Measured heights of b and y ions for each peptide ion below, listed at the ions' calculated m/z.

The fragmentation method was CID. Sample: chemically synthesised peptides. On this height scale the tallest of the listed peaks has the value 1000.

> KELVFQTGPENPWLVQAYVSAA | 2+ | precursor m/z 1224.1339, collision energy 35
371.229: 10 [b_3] | 470.297: 120 [b_4] | 510.256: 70 [y_5] | 581.293: 50 [y_6] | 617.366: 170 [b_5] |
622.320: 10 [b_11^2] | 670.846: 20 [b_12^2] | 709.352: 230 [y_7] | 745.424: 190 [b_6] | 763.886: 20 [b_13^2] |
808.420: 100 [y_8] | 820.428: 70 [b_14^2] | 846.472: 260 [b_7] | 869.962: 50 [b_15^2] | 903.493: 280 [b_8] |
921.504: 70 [y_9] | 933.991: 120 [b_16^2] | 969.510: 530 [b_17^2] | 1000.546: 40 [b_9] | 1051.041: 600 [b_18^2] |
1100.575: 1000 [b_19^2] | 1107.583: 90 [y_10] | 1129.589: 350 [b_10] | 1144.092: 180 [b_20^2] | 1179.610: 520 [b_21^2] |
1204.636: 450 [y_11] | 1243.632: 720 [b_11] | 1318.679: 50 [y_12] | 1340.684: 50 [b_12] | 1447.722: 10 [y_13] |
1526.764: 280 [b_13] | 1544.774: 140 [y_14] | 1601.796: 240 [y_15] | 1639.848: 460 [b_14] | 1702.844: 120 [y_16] |
1738.916: 770 [b_15] | 1830.902: 80 [y_17] | 1866.975: 180 [b_16] | 1938.012: 160 [b_17] | 1977.970: 50 [y_18]

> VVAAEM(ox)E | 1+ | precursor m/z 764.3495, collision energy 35
270.181: 30 [b_3] | 295.096: 290 [y_2] | 341.218: 20 [b_4] | 424.138: 200 [y_3] | 470.261: 260 [b_5] |
495.176: 290 [y_4] | 566.213: 1000 [y_5] | 617.296: 480 [b_6]

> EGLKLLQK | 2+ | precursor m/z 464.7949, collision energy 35
147.113: 111 [y_1] | 388.255: 111 [y_3] | 400.274: 1000 [y_7^2] | 501.340: 333 [y_4] | 629.434: 111 [y_5] |
782.477: 222 [b_7]

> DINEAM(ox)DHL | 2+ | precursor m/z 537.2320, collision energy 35
229.118: 259 [b_2] | 269.161: 52 [y_2] | 301.634: 34 [y_5^2] | 343.161: 172 [b_3] | 366.155: 52 [y_6^2] |
384.188: 138 [y_3] | 423.177: 569 [y_7^2] | 471.685: 1000 [b_8^2] | 472.204: 845 [b_4] | 479.719: 431 [y_8^2] |
531.223: 983 [y_4] | 543.241: 17 [b_5] | 602.260: 862 [y_5] | 690.276: 207 [b_6] | 731.303: 414 [y_6] |
805.303: 69 [b_7] | 845.346: 931 [y_7] | 942.362: 86 [b_8]

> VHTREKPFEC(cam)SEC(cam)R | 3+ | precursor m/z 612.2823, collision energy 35
237.135: 270 [b_2] | 276.116: 10 [y_4^2] | 335.150: 570 [y_2] | 338.182: 30 [b_3] | 356.131: 30 [y_5^2] |
376.214: 90 [b_6^2] | 424.741: 50 [b_7^2] | 464.192: 70 [y_3] | 494.283: 40 [b_4] | 498.275: 170 [b_8^2] |
542.713: 550 [y_8^2] | 551.224: 260 [y_4] | 562.796: 250 [b_9^2] | 606.760: 840 [y_9^2] | 623.326: 70 [b_5] |
642.811: 50 [b_10^2] | 671.282: 20 [y_10^2] | 686.327: 60 [b_11^2] | 711.255: 530 [y_5] | 749.332: 70 [y_11^2] |
750.849: 370 [b_12^2] | 751.421: 930 [b_6] | 799.856: 1000 [y_12^2] | 830.864: 80 [b_13^2] | 840.297: 480 [y_6] |
868.386: 50 [y_13^2] | 987.366: 140 [y_7] | 995.542: 20 [b_8] | 1084.419: 150 [y_8] | 1124.585: 10 [b_9]

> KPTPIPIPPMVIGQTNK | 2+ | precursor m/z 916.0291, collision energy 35
327.203: 30 [b_3] | 362.203: 50 [y_3] | 494.268: 20 [y_9^2] | 536.815: 30 [b_10^2] | 537.340: 120 [b_5] |
542.795: 190 [y_10^2] | 547.283: 100 [y_5] | 586.349: 20 [b_11^2] | 642.891: 20 [b_12^2] | 647.863: 50 [y_12^2] |
660.367: 90 [y_6] | 704.405: 30 [y_13^2] | 735.431: 40 [b_14^2] | 747.476: 480 [b_7] | 752.931: 40 [y_14^2] |
759.436: 40 [y_7] | 785.955: 50 [b_15^2] | 803.455: 120 [y_15^2] | 842.976: 80 [b_16^2] | 844.529: 70 [b_8] |
851.982: 100 [y_16^2] | 890.476: 20 [y_8] | 987.529: 50 [y_9] | 1072.622: 70 [b_10] | 1084.582: 1000 [y_10] |
1171.691: 190 [b_11] | 1197.666: 30 [y_11] | 1284.775: 270 [b_12] | 1294.719: 910 [y_12] | 1341.796: 70 [b_13] |
1407.803: 30 [y_13] | 1469.855: 130 [b_14] | 1504.856: 400 [y_14] | 1570.903: 60 [b_15] | 1605.903: 90 [y_15] |
1684.945: 30 [b_16] | 1702.956: 20 [y_16]

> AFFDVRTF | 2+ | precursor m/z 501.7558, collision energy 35
166.086: 100 [y_1] | 219.113: 340 [b_2] | 267.134: 90 [y_2] | 319.169: 10 [y_5^2] | 366.181: 100 [b_3] |
392.703: 210 [y_6^2] | 419.216: 200 [b_7^2] | 423.235: 170 [y_3] | 466.237: 100 [y_7^2] | 481.208: 80 [b_4] |
522.303: 110 [y_4] | 580.277: 100 [b_5] | 637.330: 310 [y_5] | 736.378: 90 [b_6] | 784.399: 1000 [y_6] |
837.425: 120 [b_7]

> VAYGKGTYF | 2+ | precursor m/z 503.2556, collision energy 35
166.086: 170 [y_1] | 171.113: 230 [b_2] | 288.661: 60 [b_6^2] | 329.150: 70 [y_2] | 334.176: 60 [b_3] |
391.198: 20 [b_4] | 418.203: 370 [y_7^2] | 420.716: 360 [b_8^2] | 430.197: 30 [y_3] | 453.721: 40 [y_8^2] |
487.219: 50 [y_4] | 519.293: 20 [b_5] | 615.314: 60 [y_5] | 672.335: 200 [y_6] | 677.362: 70 [b_7] |
835.398: 1000 [y_7] | 840.425: 350 [b_8] | 906.436: 70 [y_8]

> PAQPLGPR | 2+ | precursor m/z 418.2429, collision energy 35
169.097: 120 [b_2] | 175.119: 30 [y_1] | 270.169: 10 [y_5^2] | 272.172: 30 [y_2] | 297.156: 510 [b_3] |
329.193: 130 [y_3] | 334.198: 20 [y_6^2] | 394.208: 20 [b_4] | 442.277: 30 [y_4] | 507.293: 30 [b_5] |
539.330: 1000 [y_5] | 667.389: 260 [y_6] | 738.426: 80 [y_7]

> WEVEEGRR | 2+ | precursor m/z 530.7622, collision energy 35
175.119: 130 [y_1] | 259.146: 100 [y_4^2] | 316.129: 280 [b_2] | 323.667: 30 [y_5^2] | 373.201: 1000 [y_6^2] |
388.242: 160 [y_3] | 415.198: 80 [b_3] | 437.723: 90 [y_7^2] | 517.284: 200 [y_4] | 544.240: 40 [b_4] |
646.327: 70 [y_5] | 673.283: 40 [b_5] | 745.395: 90 [y_6] | 874.438: 10 [y_7] | 886.405: 210 [b_7]